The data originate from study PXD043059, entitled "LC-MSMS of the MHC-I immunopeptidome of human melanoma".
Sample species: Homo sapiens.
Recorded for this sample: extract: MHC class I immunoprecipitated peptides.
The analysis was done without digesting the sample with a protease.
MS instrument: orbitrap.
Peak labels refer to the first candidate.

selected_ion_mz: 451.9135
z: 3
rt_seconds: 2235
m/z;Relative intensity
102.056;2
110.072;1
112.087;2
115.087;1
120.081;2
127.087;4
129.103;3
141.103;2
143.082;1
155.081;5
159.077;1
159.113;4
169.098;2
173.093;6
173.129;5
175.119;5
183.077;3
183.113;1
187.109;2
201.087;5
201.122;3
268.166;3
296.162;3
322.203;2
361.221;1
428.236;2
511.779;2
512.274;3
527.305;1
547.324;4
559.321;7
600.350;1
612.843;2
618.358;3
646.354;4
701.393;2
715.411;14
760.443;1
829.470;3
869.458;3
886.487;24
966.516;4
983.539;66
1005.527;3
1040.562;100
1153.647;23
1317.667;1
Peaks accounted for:
ion	m/z
y1 +R	175.12
y5++	322.20
y7 +GE	829.47
y8 +G	886.49
y9 +P	983.54
y10 +G	1040.56
y11 +I	1153.65
y12++ +A	612.84
b2 +EA	201.09
y3-NH3	428.24
y4-NH3	527.31
y8-NH3	869.46
y9-NH3	966.52
y10-H2O++	511.78
y10-NH3++	512.27
b2-H2O	183.08
b3-H2O	296.16
a1	102.06
a2	173.09
internal-GP-CO	127.09
internal-GP	155.08
internal-IGP	268.17
R-NH3 immonium	112.09
Putative peptide: EAIGPGGEVVNRR
Conf.: 99%
Formula: C56H96N20O19
Mass error: +1.9 ppm
Backbone bonds with an ion: 8 of 12
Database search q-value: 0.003
Protein's organism: Homo sapiens
Measured neutral mass: 1352.719 Da
Residues the ladder does not order: G7-E8, V9-R12